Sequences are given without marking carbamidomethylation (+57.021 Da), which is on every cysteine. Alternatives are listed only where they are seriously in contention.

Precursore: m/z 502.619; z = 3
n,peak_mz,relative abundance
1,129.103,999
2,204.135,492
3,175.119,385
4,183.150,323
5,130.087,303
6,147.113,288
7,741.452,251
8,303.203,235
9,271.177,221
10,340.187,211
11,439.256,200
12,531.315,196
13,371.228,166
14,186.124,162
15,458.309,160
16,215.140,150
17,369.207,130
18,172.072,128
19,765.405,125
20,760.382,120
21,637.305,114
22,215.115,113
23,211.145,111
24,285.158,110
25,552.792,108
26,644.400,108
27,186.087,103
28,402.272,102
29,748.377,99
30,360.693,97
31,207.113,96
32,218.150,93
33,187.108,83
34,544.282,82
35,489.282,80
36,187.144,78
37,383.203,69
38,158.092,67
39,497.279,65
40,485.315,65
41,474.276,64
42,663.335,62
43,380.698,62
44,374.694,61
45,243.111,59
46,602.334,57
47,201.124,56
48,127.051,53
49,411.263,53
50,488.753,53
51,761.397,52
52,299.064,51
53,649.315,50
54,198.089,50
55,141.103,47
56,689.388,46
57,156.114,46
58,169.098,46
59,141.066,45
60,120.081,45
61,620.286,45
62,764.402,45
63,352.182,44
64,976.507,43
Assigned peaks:
  129.10 b2++
  130.09 y1-NH3
  147.11 y1
  183.15 int. PI-CO
  186.12 y2-H2O
  187.11 y2-NH3
  204.14 y2
  211.15 int. PI
  215.12 int. QN-CO
  243.11 int. QN
  303.20 y3
  340.19 int. PIE
  371.23 y7++
  374.69 b6-NH3++
  383.20 b6++
  402.27 y4
  439.26 int. PIEV
  531.32 y5
  544.28 b9-NH3++
  552.79 b9++
  602.33 b10++
  644.40 y6
  689.39 y12++
  741.45 y7
  748.38 b6-NH3
  765.41 b6
Candidate: KKEQNHPIEVVGK 99%
Modified residues: none; Backbone bonds with an ion: 9 of 12; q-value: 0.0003; Neutral mass: 1504.835 Da; Residues whose order the peaks leave open: E3-H6

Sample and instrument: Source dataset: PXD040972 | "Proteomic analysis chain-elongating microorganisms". The sample: organism: Clostridium kluyveri-dominated enrichment culture; material: cell pellet; medium: mineral medium. Protease used: trypsin. Note that the data were acquired on Q Exactive with HCD fragmentation.